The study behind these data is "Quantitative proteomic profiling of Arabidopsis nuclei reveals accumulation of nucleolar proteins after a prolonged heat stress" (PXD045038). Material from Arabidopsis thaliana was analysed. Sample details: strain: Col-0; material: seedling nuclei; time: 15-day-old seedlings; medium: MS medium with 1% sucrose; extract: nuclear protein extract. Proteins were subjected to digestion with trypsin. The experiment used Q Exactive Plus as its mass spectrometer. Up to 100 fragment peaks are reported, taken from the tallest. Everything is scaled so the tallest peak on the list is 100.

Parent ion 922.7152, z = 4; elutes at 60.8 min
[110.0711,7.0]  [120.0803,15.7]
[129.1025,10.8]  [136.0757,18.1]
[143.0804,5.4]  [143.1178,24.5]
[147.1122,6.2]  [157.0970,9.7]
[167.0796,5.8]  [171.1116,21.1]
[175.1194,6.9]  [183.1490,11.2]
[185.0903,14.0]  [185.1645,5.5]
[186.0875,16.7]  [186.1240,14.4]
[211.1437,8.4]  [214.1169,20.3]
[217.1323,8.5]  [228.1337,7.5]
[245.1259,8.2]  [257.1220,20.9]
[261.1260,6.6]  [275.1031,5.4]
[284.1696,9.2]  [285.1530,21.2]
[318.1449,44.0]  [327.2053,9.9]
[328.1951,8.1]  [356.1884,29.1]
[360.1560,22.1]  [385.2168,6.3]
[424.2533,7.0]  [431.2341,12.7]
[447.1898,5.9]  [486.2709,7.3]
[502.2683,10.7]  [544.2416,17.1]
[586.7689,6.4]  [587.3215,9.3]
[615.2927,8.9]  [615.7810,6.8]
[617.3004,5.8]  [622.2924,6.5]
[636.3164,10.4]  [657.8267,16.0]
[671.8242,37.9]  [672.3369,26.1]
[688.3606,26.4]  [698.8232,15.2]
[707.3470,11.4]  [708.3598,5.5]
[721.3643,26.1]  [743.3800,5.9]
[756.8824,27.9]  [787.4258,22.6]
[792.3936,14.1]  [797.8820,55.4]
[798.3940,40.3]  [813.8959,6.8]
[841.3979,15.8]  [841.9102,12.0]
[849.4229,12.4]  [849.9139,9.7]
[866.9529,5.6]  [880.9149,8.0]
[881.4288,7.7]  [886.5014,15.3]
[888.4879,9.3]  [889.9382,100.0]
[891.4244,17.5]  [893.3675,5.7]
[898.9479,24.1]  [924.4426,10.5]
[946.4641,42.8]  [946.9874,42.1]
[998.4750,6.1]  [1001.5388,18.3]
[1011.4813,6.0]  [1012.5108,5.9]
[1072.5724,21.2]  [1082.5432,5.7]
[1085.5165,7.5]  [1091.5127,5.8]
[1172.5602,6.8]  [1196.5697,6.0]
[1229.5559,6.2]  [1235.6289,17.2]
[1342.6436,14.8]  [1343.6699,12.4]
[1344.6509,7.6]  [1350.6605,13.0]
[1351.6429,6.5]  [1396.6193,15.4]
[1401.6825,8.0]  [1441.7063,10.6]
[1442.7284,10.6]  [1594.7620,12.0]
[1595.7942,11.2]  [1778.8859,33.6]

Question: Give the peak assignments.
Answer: y(1) +K (147.11) | y(2) +H (284.17) | y(3) +T (385.22) | y(4) +T (486.27) | y(5) +T (587.32) | y(6) +T (688.36) | y(7) +V (787.43) | y(8) +V (886.50) | y(9) +D (1001.54) | y(10) +A (1072.57) | y(11) +Y (1235.63) | y(12) +D (1350.66) | y(14) +PF (1594.76) | y(14) 2+ (797.88) | y(15) 2+ +S (841.40) | y(16) +P (1778.89) | y(16) 2+ (889.94) | y(17) 2+ +I (946.46) | b(2) +AV (171.11) | b(3) +M[Oxidation] (318.14) | b(4) +L (431.23) | b(5) +A (502.27) | b(6) +D (617.30) | b(10) (1085.52) | b(11) +S (1172.56) | b(11) 2+ (586.77) | b(12) +G (1229.56) | b(12) 2+ (615.29) | b(13) +L (1342.64) | b(13) 2+ (671.82) | b(14) +V (1441.71) | b(14) 2+ (721.36) | b(15) 2+ +A (756.88) | b(16) 2+ +A (792.39) | b(17) 2+ +N (849.42) | b(18) 2+ +V (898.95) | b(27) 2+ (1401.68) | y(1)-H2O (129.10) | y(5)-H2O 2+ (285.15) | y(16)-H2O 2+ (880.91) | y(16)-NH3 2+ (881.43) | b(19)-NH3 2+ (946.99) | a(2) (143.12) | int. AA (143.08) | int. PS-CO (157.10) | int. PS-H2O (167.08) | int. IP-CO (183.15) | int. PS (185.09) | int. AN (186.09) | int. NV-CO (186.12) | int. IP (211.14) | int. NV (214.12) | int. PF-CO (217.13) | int. PF (245.13) | int. AAN (257.12) | int. M[Oxidation]L (261.13) | int. PFD (360.16) | int. NVIP (424.25) | int. M[Oxidation]LAD (447.19) | int. PSPFD (544.24) | imm H (110.07) | imm F (120.08) | imm Y (136.08)

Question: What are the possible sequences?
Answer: AVM[Oxidation]LADM[Oxidation]AHISGLVAANVIPSPFDYADVVTTTTHK - 99%

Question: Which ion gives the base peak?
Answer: The peak at m/z 889.9382 is y(16) 2+: the last 16 residues (PSPFDYADVVTTTTHK), charge 2+.

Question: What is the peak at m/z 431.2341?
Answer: The m/z 431.2341 peak is b(4), meaning the first 4 residues (AVML), charge 1+.

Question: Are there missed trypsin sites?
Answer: None were missed.